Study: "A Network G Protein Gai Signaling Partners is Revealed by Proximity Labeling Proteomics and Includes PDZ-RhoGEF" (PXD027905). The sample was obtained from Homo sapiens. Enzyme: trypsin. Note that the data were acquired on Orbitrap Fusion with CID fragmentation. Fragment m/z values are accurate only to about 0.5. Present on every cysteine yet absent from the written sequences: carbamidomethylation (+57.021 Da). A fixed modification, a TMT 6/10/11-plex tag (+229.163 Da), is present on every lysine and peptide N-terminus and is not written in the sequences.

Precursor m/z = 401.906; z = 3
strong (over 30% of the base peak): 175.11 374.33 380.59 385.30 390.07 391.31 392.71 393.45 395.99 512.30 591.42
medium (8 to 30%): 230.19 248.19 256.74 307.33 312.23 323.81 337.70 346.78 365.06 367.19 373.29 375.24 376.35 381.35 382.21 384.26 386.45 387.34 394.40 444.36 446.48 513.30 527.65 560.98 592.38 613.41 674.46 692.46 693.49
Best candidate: ITFTLSHR (very likely)
Calculated mass: 1202.6974 Da
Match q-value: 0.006
Source protein: Adhesion G protein-coupled receptor L4 (ADGRL4, Q9HBW9)
Protein positions: 353-360
Measured neutral mass: 1202.696 Da
Explained peaks:
175.11,y(1)
256.74,y(4)++
307.33,y(5)++
312.23,y(2)
346.78,b(4)++
380.59,y(6)++
395.99,p-H2O+++
444.36,b(2)
512.30,y(4)
513.30,y(4) isotope
591.42,b(3)
592.38,b(3) isotope
613.41,y(5)
674.46,b(4)-H2O
692.46,b(4)
693.49,b(4) isotope